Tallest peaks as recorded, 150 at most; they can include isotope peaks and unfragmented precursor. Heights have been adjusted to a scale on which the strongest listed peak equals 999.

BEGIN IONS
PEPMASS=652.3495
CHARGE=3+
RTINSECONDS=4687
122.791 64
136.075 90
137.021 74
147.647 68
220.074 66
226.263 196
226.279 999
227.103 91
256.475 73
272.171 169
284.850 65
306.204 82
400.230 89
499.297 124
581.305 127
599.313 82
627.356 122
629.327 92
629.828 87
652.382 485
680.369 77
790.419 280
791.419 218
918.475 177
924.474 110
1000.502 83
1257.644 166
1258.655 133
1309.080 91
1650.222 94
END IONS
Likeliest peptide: GAGTAAAVVPELQYQVQPR, probability 99%
Chemical formula: C86H139N25O27
Calculated mass: 1954.0272 Da
Share of listed intensity explained: 48%
Bond coverage: 9 of 18
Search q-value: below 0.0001
Protein: Uncharacterized protein (CHLRE_09g411300v5, A0A2K3DFL2)
Location: 344-362
Protein's organism: Chlamydomonas reinhardtii
Residues whose order the peaks leave open: G1-V8, P10-E11, P18-R19
Peak labels: 272.17 [y_2], 400.23 [y_3], 499.30 [y_4], 627.36 [y_5], 790.42 [y_6], 918.48 [y_7], 1257.64 [y_10], 629.33 [y_10 2+], 599.31 [b_8], 924.47 [b_11], 581.31 [b_8-H2O], 680.37 [b_9-H2O], 227.10 [int PE], 136.08 [Imm-Y], 629.83 [y_10 2+ isotope], 791.42 [y_6 isotope], 1258.66 [y_10 isotope]

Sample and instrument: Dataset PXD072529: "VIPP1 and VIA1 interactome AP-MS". The study's record names Synechocystis sp. PCC 6803 and Chlamydomonas reinhardtii. Recorded for this sample: extract: co-immunoprecipitation eluate, in-gel trypsin digest. Enzyme used for proteolysis: trypsin. The method of fragmentation was HCD.